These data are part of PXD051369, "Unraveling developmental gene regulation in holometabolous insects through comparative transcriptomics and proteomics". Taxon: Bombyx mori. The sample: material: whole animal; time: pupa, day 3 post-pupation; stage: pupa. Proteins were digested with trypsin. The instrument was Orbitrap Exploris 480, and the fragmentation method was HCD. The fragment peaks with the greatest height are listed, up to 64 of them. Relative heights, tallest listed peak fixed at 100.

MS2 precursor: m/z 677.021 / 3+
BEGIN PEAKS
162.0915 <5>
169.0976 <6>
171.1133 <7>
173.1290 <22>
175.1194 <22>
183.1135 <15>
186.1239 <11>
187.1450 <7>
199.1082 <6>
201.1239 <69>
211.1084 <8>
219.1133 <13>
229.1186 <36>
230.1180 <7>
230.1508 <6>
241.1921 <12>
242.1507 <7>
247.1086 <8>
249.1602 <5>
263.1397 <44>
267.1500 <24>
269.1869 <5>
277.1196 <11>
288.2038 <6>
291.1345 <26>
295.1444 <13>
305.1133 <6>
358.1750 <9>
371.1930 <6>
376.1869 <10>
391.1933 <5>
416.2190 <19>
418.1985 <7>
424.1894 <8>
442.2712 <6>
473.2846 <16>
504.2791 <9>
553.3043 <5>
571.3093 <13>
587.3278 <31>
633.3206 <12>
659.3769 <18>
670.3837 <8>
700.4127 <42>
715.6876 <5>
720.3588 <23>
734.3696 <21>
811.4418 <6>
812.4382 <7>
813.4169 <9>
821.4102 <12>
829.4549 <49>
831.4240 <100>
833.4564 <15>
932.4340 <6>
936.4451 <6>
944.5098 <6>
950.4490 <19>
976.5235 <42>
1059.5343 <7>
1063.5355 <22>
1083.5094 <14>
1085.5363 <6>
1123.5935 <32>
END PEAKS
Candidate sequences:
#1 TVLQEVTQADIPTELSER (confidence 99%)
Calculated mass: 2028.0375 Da; Backbone bonds with an ion: 12 of 17; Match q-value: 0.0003; Observed mass: 2028.041 Da; Order not shown by the fragments: T1-V2, L3-Q4, T7-A9, S16-E17
Identified fragments:
BEGIN PEAKS
162.0915 <5> "unknown"
169.0976 <6> "unknown"
171.1133 <7> "unknown"
173.1290 <22> "a2"
175.1194 <22> "y1"
183.1135 <15> "b2-H2O"
186.1239 <11> "unknown"
187.1450 <7> "unknown"
199.1082 <6> "unknown"
201.1239 <69> "b2"
211.1084 <8> "unknown"
219.1133 <13> "unknown"
229.1186 <36> "unknown"
230.1180 <7> "unknown"
230.1508 <6> "unknown"
241.1921 <12> "unknown"
242.1507 <7> "unknown"
247.1086 <8> "unknown"
249.1602 <5> "unknown"
263.1397 <44> "unknown"
267.1500 <24> "unknown"
269.1869 <5> "unknown"
277.1196 <11> "unknown"
288.2038 <6> "unknown"
291.1345 <26> "unknown"
295.1444 <13> "unknown"
305.1133 <6> "unknown"
358.1750 <9> "unknown"
371.1930 <6> "internal LQE"
376.1869 <10> "unknown"
391.1933 <5> "y3"
416.2190 <19> "y7++"
418.1985 <7> "unknown"
424.1894 <8> "unknown"
442.2712 <6> "b4"
473.2846 <16> "unknown"
504.2791 <9> "y4"
553.3043 <5> "b5-H2O"
571.3093 <13> "b5"
587.3278 <31> "unknown"
633.3206 <12> "y5"
659.3769 <18> "unknown"
670.3837 <8> "b6"
700.4127 <42> "unknown"
715.6876 <5> "unknown"
720.3588 <23> "unknown"
734.3696 <21> "y6"
811.4418 <6> "unknown"
812.4382 <7> "unknown"
813.4169 <9> "y7-H2O"
821.4102 <12> "unknown"
829.4549 <49> "unknown"
831.4240 <100> "y7"
833.4564 <15> "unknown"
932.4340 <6> "unknown"
936.4451 <6> "unknown"
944.5098 <6> "y8"
950.4490 <19> "unknown"
976.5235 <42> "unknown"
1059.5343 <7> "y9"
1063.5355 <22> "unknown"
1083.5094 <14> "unknown"
1085.5363 <6> "unknown"
1123.5935 <32> "unknown"
END PEAKS
Likely co-fragmented peptide: EVFFELNGQLR (2+), giving b2 229.12, y2 288.20, b3 376.19, y4 473.28, y5 587.33, y6 700.41, y7 829.45, b8 936.45, y8 976.52, y9 1123.59